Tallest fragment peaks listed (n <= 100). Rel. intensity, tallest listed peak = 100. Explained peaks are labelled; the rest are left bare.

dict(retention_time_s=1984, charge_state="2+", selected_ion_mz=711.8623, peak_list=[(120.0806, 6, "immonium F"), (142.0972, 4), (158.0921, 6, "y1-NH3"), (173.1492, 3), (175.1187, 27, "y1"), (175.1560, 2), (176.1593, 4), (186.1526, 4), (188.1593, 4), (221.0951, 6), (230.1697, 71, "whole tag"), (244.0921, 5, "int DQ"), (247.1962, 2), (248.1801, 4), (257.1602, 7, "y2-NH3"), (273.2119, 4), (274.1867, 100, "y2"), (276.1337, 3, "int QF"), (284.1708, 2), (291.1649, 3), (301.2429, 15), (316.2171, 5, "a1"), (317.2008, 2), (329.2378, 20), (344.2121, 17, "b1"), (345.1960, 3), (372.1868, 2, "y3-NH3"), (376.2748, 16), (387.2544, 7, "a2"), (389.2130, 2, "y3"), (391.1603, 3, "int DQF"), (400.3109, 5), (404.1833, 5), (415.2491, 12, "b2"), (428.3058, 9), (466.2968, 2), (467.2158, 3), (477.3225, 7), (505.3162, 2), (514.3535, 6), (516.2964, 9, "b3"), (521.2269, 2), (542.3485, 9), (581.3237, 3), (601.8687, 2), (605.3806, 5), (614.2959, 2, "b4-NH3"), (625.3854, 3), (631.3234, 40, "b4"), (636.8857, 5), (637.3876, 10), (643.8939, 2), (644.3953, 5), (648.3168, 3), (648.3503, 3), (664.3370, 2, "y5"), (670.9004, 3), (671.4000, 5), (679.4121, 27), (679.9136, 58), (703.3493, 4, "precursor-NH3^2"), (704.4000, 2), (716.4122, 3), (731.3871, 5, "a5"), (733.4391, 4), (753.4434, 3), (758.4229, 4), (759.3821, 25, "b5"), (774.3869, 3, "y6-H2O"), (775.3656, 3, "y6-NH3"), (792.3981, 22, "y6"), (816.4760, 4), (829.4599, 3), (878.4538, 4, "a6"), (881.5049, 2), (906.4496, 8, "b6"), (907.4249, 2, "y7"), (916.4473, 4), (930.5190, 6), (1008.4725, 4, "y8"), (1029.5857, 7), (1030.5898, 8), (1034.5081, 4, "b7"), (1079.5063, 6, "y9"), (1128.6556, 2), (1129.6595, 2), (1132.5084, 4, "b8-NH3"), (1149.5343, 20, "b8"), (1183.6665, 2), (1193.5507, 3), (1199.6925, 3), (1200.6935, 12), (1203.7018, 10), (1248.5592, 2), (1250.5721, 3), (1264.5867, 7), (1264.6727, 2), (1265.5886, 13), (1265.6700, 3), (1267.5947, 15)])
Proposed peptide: (tmt)-NATDQFQDVR
Reliability: high, 99%
Lower-ranked matches: none close
Modifications: a TMT 6/10/11-plex tag on the N-terminus
Molecular formula: C57[13C]4H96N17[15N]O21
Monoisotopic mass: 1421.7102 Da
Explained intensity: 52%
From protein: Potassium voltage-gated channel protein Shab (Shab, P17970)
Order not shown by the fragments: none

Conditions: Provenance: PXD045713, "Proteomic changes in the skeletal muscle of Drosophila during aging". The material is from Drosophila melanogaster. Peptides were generated by digestion with trypsin. Instrument used: Orbitrap Fusion. Fragmentation used: HCD.